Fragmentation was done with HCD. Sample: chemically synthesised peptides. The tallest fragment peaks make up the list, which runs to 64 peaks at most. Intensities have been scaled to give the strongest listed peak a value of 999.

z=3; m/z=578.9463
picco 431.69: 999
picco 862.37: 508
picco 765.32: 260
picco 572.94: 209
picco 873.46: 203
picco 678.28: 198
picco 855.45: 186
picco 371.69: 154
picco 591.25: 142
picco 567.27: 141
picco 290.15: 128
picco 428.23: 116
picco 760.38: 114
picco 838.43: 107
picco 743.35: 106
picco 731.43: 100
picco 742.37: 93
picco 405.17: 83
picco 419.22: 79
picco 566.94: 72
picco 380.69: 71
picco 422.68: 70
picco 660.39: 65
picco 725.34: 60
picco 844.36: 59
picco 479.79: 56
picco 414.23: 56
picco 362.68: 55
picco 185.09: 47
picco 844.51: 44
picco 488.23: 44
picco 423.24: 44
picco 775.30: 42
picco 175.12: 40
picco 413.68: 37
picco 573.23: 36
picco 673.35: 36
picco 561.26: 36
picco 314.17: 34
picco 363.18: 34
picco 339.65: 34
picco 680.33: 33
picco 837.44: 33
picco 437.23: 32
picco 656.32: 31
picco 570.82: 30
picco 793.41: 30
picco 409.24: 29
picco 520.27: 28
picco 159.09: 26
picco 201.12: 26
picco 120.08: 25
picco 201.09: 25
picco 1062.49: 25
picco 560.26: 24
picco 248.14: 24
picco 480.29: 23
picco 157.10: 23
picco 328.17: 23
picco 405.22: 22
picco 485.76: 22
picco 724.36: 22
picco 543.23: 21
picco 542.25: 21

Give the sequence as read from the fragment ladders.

Precursor neutral mass is 1733.817 Da (m/z 578.9463, charge state 3+).

y series, read from the C-terminus, starting from water plus a proton (19.018):
y1 175.12: +156.10 = R
y2 290.15: +115.03 = D
y3 405.17: +115.02 = D
y4 591.25: +186.08 = W
y5 678.28: +87.03 = S
y6 765.32: +87.04 = S
y7 862.37: +97.05 = P
y9 1062.49: +200.12 = perhaps L/I + S, or T + V (order unknown)
Remaining mass between the last y ion and MH+: 672.33 = a gap, left open

Take a proton (1.007) as the start and read the b series from the N-terminus:
b(n) 560.26: +559.25 = a gap, left open
b(n) 673.35: +113.09 = L/I
b(n) 760.38: +87.03 = S
b(n) 873.46: +113.08 = L/I

Result: [559.25 Da]LSLPSSWDDR, incomplete where a mass is shown. L is written for L/I.

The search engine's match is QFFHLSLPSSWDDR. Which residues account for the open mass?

559.25 Da is QFFH, whose residues add up to 559.254.
Total: 1733.816 Da calculated, 1733.817 Da from the precursor.

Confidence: 99%
Fragment assignments: immonium F (120.08) | internal PS-CO (157.10) | immonium W (159.09) | y1 (175.12) | internal PS (185.09) | internal LS (201.12) | a2 (248.14) | y2 (290.15) | b5-H2O²⁺ (328.17) | y5²⁺ (339.65) | b6-H2O²⁺ (371.69) | b6²⁺ (380.69) | y3 (405.17) | y7-H2O²⁺ (422.68) | b7-H2O²⁺ (428.23) | y7²⁺ (431.69) | b7²⁺ (437.23) | b8²⁺ (485.76) | y8²⁺ (488.23) | b9-H2O²⁺ (520.27) | b4-H2O (542.25) | b4-NH3 (543.23) | b4 (560.26) | precursor-H2O³⁺ (572.94) | internal PSSWD (573.23) | y4 (591.25) | b5-NH3 (656.32) | b5 (673.35) | y5 (678.28) | b6-H2O (742.37) | b6-NH3 (743.35) | b6 (760.38) | y6 (765.32) | y7-H2O (844.36) | b7-H2O (855.45) | y7 (862.37) | b7 (873.46) | y9 (1062.49)